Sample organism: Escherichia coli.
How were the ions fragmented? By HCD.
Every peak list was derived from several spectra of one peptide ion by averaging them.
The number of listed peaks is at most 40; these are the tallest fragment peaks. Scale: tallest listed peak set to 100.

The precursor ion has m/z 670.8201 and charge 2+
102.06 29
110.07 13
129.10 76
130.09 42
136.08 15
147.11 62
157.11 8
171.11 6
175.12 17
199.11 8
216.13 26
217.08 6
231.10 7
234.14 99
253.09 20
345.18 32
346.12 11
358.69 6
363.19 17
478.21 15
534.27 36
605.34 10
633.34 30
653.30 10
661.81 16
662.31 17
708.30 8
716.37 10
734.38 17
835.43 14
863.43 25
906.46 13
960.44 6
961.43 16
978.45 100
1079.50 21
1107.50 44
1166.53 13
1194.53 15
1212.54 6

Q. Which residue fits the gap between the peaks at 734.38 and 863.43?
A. Subtraction gives 129.05, which matches the residue mass of glutamate (E) (129.04).

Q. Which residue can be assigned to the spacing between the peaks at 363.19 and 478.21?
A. Here the gap is 115.02, a match for aspartate (D) with its residue mass of 115.03.

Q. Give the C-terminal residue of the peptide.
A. Lysine (K)

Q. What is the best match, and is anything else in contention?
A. RTFEVTEDESK
Probability correct: 0.99

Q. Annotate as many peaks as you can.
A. y1 (147.11); y2 (234.14); y3 (363.19); y4 (478.21); y6 (708.30); b4 (534.27); b5 (633.34); b6 (734.38); b7 (863.43); b8 (978.45); b9 (1107.50); b10 (1194.53); y1-H2O (129.10); y1-NH3 (130.09); y2-H2O (216.13); y3-H2O (345.18); y10-H2O (1166.53); b6-H2O (716.37); b6-H2O(2+) (358.69); b8-H2O (960.44); b8-NH3 (961.43); a5 (605.34); a7 (835.43); a9 (1079.50); precursor-H2O(2+) (661.81); precursor-NH3(2+) (662.31); int. ES (217.08); int. TE (231.10); int. TED (346.12); imm(E) (102.06)

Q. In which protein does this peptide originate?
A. Leucine--tRNA ligase (leuS, P07813), residues 22 to 32.